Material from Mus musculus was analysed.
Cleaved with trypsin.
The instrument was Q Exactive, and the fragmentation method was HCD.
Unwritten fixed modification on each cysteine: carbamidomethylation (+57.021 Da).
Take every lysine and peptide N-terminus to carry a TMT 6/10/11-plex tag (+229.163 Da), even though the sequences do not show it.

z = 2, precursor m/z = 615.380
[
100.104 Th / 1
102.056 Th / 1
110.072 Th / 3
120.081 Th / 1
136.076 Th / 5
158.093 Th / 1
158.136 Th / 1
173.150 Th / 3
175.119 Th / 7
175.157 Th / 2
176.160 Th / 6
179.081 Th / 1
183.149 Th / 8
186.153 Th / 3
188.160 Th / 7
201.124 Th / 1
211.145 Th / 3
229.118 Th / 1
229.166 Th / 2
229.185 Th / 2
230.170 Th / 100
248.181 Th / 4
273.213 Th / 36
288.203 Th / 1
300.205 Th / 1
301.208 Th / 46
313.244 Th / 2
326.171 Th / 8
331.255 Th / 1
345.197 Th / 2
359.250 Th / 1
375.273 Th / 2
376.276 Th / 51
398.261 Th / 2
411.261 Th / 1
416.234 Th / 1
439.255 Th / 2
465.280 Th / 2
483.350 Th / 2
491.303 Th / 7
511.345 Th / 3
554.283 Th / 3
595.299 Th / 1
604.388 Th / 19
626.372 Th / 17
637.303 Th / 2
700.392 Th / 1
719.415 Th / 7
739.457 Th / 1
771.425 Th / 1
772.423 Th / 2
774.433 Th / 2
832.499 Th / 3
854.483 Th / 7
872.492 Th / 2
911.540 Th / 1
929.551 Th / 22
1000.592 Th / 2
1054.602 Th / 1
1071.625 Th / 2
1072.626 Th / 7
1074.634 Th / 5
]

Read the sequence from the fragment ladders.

The precursor's neutral mass is 1228.745 Da, given m/z 615.380 and charge 2+.

y series, read from the C-terminus, starting from water plus a proton (19.018):
y1 376.276: +357.258 = K(+229.16)
y2 491.303: +115.027 = D
y3 604.388: +113.085 = L/I
y4 719.415: +115.027 = D
y5 832.499: +113.084 = L/I
y6 929.551: +97.052 = P
Subtract the last y ion from the whole peptide (MH+): 300.20 = A with the terminal +229.16

b series, reading in from the N-terminus, initial value a proton (1.007):
b1 301.208: +300.201 = A with the terminal +229.16
b2 398.261: +97.053 = P
b3 511.345: +113.084 = L/I
b4 626.372: +115.027 = D
b5 739.457: +113.085 = L/I
b6 854.483: +115.026 = D
Difference between MH+ less water and the last b ion: 357.26 = K(+229.16)

The matched peptide reads APLDLDK and has a calculated mass of 1228.743 Da. Caveat: nothing in these steps tells L from I.

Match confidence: 99%
Identified fragments:
mz,ion
183.149,internal PL-CO
201.124,internal LD-CO
211.145,internal PL
229.118,internal LD
230.170,intact tag
273.213,a1
301.208,b1
326.171,internal PLD
359.250,y1-NH3
376.276,y1
398.261,b2
439.255,internal PLDL
465.280,y6^2
483.350,a3
491.303,y2
511.345,b3
554.283,internal PLDLD
604.388,y3
626.372,b4
719.415,y4
739.457,b5
832.499,y5
854.483,b6
911.540,y6-H2O
929.551,y6